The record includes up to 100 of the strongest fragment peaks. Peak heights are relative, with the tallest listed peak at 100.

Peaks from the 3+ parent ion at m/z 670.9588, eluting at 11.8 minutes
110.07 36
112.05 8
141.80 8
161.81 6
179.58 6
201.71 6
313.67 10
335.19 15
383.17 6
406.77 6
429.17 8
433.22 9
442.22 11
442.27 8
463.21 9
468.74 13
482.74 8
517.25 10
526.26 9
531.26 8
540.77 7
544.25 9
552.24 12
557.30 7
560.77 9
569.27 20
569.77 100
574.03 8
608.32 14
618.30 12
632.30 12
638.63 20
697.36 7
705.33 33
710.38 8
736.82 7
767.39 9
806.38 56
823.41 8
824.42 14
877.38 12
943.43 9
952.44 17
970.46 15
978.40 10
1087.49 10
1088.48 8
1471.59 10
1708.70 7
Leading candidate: [+304.2071]-HDS[+79.9663]AEGSHTSGQSNGR (0.99)
Mods: a TMTpro tag on the N-terminus and phosphorylation on S3; Chemical formula: C69[13C]7H121N26[15N]2O34P; Intensity explained: 36%; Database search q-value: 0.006; Source protein: Protein argonaute-2 (AGO2, Q9UKV8); Termini: one end was not made by the enzyme; Order not shown by the fragments: S3-E5, G6-S7, G11-Q12, S13-R16
Ions assigned: {"433.22": "y4", "618.30": "y6", "705.33": "y7", "806.38": "y8", "943.43": "y9", "1087.49": "y11", "544.25": "y11²⁺", "442.27": "b1", "557.30": "b2", "463.21": "y9-H2O²⁺", "313.67": "b3-H3PO4²⁺", "697.36": "b4-H3PO4", "442.22": "b6-H3PO4²⁺", "970.46": "b7-H3PO4", "110.07": "H immonium"}

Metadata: The sample was prepared from Homo sapiens. Conditions of this sample: strain: HEC-50B; material: cells; time: 12 days culture; extract: phosphopeptides (Fe-NTA enrichment); mixed conditions: wild type and MAPK14 knockout, 2D monolayer and 3D spheroid; fraction: 3. The digest was prepared with trypsin. Instrument: Orbitrap Exploris 480 (fragmentation by HCD).